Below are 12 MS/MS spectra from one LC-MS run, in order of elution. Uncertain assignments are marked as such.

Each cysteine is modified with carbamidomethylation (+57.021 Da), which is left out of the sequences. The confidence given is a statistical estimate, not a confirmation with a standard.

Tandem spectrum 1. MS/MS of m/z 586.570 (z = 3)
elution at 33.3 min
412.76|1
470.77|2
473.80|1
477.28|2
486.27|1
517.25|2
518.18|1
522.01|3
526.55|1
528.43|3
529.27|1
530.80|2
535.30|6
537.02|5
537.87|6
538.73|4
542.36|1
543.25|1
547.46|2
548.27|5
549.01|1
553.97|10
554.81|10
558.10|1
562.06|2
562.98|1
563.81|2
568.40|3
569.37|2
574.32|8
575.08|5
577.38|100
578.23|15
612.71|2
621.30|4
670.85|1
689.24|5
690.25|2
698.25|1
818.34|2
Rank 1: RSS(+79.97)SAENQEGDPGTDK
P(correct): 30%
Next best: RS(+79.97)SSAENQEGDPGTDK, 30%; RSSS(+79.97)AENQEGDPGTDK, 30%
Too few site-determining ions to place the modification firmly.
Labelled peaks (best match):
470.77 b8 2+
517.25 y5
518.18 y5 M+1
535.30 b9 2+
553.97 p-H3PO4 3+
554.81 b10-H2O 2+

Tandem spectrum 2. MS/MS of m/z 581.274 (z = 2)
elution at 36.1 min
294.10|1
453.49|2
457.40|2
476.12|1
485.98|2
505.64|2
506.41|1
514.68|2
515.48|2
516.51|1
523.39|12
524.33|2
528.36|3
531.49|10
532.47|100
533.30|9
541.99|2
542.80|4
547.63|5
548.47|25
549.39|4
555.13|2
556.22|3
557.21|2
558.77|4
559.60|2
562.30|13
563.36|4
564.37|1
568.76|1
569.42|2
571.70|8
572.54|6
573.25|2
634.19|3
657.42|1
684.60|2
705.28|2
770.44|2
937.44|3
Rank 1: SHS(+79.97)LEAPGKR
P(correct): 60%
Next best: S(+79.97)HSLEAPGKR, 35%
Too few site-determining ions to place the modification firmly.
Labelled peaks (best match):
294.10 b3-H3PO4
457.40 y4
528.36 y5
532.47 p-H3PO4 2+
634.19 b5
705.28 b6
937.44 y8

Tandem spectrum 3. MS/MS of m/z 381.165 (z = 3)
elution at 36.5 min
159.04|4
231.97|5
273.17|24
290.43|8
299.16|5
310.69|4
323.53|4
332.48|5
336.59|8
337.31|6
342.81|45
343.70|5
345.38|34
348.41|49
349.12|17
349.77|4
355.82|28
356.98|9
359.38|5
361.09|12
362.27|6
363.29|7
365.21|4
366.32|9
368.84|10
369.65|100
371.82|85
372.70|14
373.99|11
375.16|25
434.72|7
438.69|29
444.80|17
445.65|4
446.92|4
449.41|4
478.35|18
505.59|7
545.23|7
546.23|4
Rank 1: WSRS(+79.97)PSEGR
P(correct): 85%
Next best: WS(+79.97)RSPSEGR, 10%
Too few site-determining ions to place the modification firmly.
Labelled peaks (best match):
273.17 y5 2+
348.41 p-H3PO4 3+
361.09 y3
375.16 p-H2O 3+
434.72 y7 2+
478.35 y8 2+
545.23 y5

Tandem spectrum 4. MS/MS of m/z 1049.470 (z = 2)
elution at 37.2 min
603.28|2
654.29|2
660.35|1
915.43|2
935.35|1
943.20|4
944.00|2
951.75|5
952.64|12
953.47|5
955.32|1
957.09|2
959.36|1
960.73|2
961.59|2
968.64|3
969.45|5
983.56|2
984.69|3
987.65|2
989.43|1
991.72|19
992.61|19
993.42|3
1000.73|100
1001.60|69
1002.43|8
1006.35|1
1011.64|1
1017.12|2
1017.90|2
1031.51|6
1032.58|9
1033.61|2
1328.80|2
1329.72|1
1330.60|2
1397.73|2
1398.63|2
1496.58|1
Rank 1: DACKKS(+79.97)PEQESVSTAPQR
P(correct): 45%
Next best: DACKKSPEQES(+79.97)VSTAPQR, 5%
Too few site-determining ions to place the modification firmly.
Labelled peaks (best match):
943.20 y17-H3PO4 2+
968.64 a8
991.72 y17 2+
1000.73 p-H3PO4 2+
1328.80 y12
1329.72 y12 M+1
1397.73 y13-H3PO4
1398.63 y13-H3PO4 M+1

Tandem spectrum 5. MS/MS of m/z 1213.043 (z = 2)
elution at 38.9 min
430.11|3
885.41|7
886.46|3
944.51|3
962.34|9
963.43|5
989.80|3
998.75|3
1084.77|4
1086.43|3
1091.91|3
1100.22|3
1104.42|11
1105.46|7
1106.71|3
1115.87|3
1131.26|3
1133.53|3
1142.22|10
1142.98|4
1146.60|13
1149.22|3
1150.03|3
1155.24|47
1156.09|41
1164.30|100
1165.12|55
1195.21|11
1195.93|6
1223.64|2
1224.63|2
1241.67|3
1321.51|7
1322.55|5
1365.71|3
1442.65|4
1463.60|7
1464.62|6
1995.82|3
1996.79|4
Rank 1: KEGDGSATTDAAPATS(+79.97)PKAEEPSK
P(correct): 85%
Next best: KEGDGSATTDAAPAT(+79.97)SPKAEEPSK, 5%
Too few site-determining ions to place the modification firmly.
Labelled peaks (best match):
430.11 b4
885.41 y8
886.46 y8 M+1
962.34 b10
963.43 b10 M+1
1086.43 b12-H2O
1100.22 y23-H3PO4 2+
1104.42 b12
1105.46 b12 M+1
1149.22 y23 2+
1164.30 p-H3PO4 2+
1223.64 y12-H3PO4
1224.63 y11
1321.51 y12
1322.55 y12 M+1
1365.71 y14-H3PO4
1442.65 b16-H3PO4
1463.60 y14
1464.62 y14 M+1
1995.82 y20

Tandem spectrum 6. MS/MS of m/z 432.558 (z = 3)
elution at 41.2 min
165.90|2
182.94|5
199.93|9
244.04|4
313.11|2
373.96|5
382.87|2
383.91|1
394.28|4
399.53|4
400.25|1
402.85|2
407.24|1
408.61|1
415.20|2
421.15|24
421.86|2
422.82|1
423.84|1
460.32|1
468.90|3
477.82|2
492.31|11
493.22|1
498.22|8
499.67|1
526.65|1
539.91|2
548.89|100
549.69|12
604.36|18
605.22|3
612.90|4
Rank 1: AQIITEKTS(+79.97)PK
P(correct): 65%
Next best: AQIIT(+79.97)EKTSPK, 15%; AQIITEKT(+79.97)SPK, 5%
Too few site-determining ions to place the modification firmly.
Labelled peaks (best match):
182.94 b2-NH3
199.93 b2
244.04 y2
477.82 b9-H3PO4 2+
492.31 y8 2+
548.89 y9 2+
612.90 y10 2+

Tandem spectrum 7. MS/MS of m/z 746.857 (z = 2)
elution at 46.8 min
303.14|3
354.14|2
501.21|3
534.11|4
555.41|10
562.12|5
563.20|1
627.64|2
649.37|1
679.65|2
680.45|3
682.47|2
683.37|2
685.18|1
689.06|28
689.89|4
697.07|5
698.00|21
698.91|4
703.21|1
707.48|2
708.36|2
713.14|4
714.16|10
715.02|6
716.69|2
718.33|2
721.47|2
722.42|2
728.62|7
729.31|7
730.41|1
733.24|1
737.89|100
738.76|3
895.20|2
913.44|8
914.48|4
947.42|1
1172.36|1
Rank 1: ESS(+79.97)PVPSPTLDRK
P(correct): 70%
Next best: ES(+79.97)SPVPSPTLDRK, 20%
Too few site-determining ions to place the modification firmly.
Labelled peaks (best match):
303.14 y2
555.41 y10 2+
562.12 b5-H2O
563.20 b5-H2O M+1
682.47 y12 2+
698.00 p-H3PO4 2+
729.31 y6
730.41 y6 M+1
737.89 p-H2O 2+
913.44 y8
914.48 y8 M+1

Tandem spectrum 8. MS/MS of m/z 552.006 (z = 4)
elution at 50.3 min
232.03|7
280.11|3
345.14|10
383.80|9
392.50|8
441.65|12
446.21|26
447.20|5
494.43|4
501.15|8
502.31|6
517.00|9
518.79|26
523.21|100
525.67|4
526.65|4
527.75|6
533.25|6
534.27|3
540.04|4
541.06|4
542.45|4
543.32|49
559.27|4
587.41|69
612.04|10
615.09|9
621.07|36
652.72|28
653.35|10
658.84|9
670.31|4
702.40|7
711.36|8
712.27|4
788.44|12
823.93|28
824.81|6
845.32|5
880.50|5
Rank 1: DAS(+79.97)PGRGSHSQSSSPGALTLGR
P(correct): 45%
Next best: DASPGRGSHSQSSS(+79.97)PGALTLGR, 20%; DASPGRGS(+79.97)HSQSSSPGALTLGR, 5%; DASPGRGSHSQS(+79.97)SSPGALTLGR, 5%
Too few site-determining ions to place the modification firmly.
Labelled peaks (best match):
232.03 y2
280.11 y5 2+
345.14 y3
446.21 y4
447.20 y4 M+1
517.00 b10 2+ or b17-H3PO4 3+
523.21 y11 2+
559.27 y5
587.41 y12 2+
615.09 b12-H2O 2+ or b19-H2O 3+
621.07 b19 3+
658.84 b13-H2O 2+ or b20 3+
670.31 y7-NH3
711.36 b14 2+
788.44 b16 2+
823.93 b17 2+
880.50 b18 2+

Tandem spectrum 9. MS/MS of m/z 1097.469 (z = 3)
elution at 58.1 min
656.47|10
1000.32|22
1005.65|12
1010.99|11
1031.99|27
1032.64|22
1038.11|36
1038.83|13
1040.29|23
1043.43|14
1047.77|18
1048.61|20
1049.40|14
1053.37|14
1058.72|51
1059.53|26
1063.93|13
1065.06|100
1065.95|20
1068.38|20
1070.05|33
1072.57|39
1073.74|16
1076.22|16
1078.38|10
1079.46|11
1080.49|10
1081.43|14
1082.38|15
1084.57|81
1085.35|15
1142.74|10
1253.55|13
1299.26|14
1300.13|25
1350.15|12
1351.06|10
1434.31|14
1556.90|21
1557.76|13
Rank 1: KKS(+79.97)PATPQAKPDGAAGM(+15.99)AAEEEEDEYSGGLC
P(correct): 70%
Next best: KKSPAT(+79.97)PQAKPDGAAGM(+15.99)AAEEEEDEYSGGLC, 15%
Too few site-determining ions to place the modification firmly.
Labelled peaks (best match):
656.47 y6 or b12-H2O 2+
1038.11 b30 3+
1065.06 p-H3PO4 3+
1082.38 b22-H3PO4 2+
1253.55 b24 2+
1350.15 y26 2+
1434.31 y28 2+ or b27-H2O 2+
1556.90 b30 2+

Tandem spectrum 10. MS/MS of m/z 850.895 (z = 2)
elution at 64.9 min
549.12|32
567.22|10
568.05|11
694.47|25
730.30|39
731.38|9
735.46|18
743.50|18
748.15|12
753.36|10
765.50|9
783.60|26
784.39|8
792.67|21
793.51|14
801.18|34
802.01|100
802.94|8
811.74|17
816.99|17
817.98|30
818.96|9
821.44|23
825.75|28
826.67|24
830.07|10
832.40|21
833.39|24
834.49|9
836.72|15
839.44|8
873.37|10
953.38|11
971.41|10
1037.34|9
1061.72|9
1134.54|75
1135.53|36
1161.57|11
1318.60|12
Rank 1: SQS(+79.97)PSPPPLPEDLEK
P(correct): 85%
Labelled peaks:
549.12 b5-H2O
567.22 b5
568.05 y10 2+
694.47 y13-H3PO4 2+
730.30 y6
731.38 y6 M+1
743.50 y13 2+
802.01 p-H3PO4 2+
873.37 b9-H3PO4
953.38 b9-H2O
971.41 b9
1037.34 y9
1134.54 y10
1135.53 y10 M+1
1318.60 y12

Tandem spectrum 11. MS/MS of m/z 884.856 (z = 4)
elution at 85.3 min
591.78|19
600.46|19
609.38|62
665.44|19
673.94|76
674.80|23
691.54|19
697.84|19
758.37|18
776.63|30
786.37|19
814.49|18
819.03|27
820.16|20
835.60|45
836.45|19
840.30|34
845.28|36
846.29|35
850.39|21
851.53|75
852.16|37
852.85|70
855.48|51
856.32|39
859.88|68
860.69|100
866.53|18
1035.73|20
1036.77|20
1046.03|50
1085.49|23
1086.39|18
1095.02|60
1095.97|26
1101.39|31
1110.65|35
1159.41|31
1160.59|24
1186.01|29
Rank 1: TDDQENVSSDGAQPS(+79.97)DGAS(+79.97)PAKESEEKGEFHK
P(correct): 30%
Next best: TDDQENVSSDGAQPSDGAS(+79.97)PAKES(+79.97)EEKGEFHK, 10%; T(+79.97)DDQENVSSDGAQPSDGAS(+79.97)PAKESEEKGEFHK, 5%
Too few site-determining ions to place the modification firmly.
Labelled peaks (best match):
758.37 y13 2+
860.69 p-H3PO4 4+
1110.65 b22-H3PO4 2+ or y20-H3PO4 2+
1159.41 b22 2+ or y20 2+
1186.01 y21-H2O 2+

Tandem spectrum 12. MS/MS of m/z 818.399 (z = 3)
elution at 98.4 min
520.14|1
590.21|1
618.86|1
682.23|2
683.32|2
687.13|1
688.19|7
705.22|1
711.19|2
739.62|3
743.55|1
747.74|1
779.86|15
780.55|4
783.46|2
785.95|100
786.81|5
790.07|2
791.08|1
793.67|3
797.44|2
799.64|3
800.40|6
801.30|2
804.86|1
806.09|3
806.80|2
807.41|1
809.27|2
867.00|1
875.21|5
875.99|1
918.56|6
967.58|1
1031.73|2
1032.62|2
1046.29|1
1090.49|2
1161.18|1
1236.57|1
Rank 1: (-17.03)-QLS(+79.97)PESLGTLQFGELSLGKEEK
P(correct): 90%
Labelled peaks:
739.62 y13 2+
785.95 p-H3PO4 3+
809.27 y15-H2O 2+
875.21 b8
918.56 y17 2+
1032.62 y9

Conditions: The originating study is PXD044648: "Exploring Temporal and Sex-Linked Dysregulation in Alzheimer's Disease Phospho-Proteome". The sample under study is from Mus musculus. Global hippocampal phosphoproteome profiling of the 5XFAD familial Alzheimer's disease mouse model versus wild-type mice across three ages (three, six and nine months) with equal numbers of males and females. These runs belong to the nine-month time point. Conditions of this sample: material: hippocampus; time: 9 months of age; extract: TiO2-enriched phosphopeptides. Proteins were proteolysed with trypsin. For these measurements the instrument was LTQ Orbitrap Elite and fragmentation was done by CID. Fragment tolerance: 0.5 m/z.